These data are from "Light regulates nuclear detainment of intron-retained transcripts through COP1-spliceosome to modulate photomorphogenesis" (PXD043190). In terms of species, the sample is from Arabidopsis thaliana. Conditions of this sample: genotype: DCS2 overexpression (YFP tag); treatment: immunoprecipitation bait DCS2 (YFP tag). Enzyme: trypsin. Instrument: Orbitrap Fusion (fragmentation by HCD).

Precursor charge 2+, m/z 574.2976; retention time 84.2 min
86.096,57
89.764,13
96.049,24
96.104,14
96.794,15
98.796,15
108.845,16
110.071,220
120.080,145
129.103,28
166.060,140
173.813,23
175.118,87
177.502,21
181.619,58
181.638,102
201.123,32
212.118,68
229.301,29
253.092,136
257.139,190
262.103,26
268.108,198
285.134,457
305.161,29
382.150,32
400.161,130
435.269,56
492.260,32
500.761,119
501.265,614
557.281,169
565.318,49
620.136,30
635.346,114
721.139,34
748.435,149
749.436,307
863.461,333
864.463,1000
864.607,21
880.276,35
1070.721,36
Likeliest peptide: FHDLAELFR (secure)
Formula: C54H78N14O14
Theoretical neutral mass: 1146.5822 Da
Explained intensity: 39%
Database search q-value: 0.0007
Peptide ends: one end was not made by the enzyme
Order taken from the database: A5-E6, L7-F8
Fragment ions: 86.10 is L/I immonium, 110.07 is H immonium, 120.08 is F immonium, 175.12 is y1, 257.14 is a2, 285.13 is b2, 305.16 is y2-NH3, 382.15 is b3-H2O, 400.16 is b3, 435.27 is y3, 500.76 is y8^2+, 635.35 is y5, 748.44 is y6, 863.46 is y7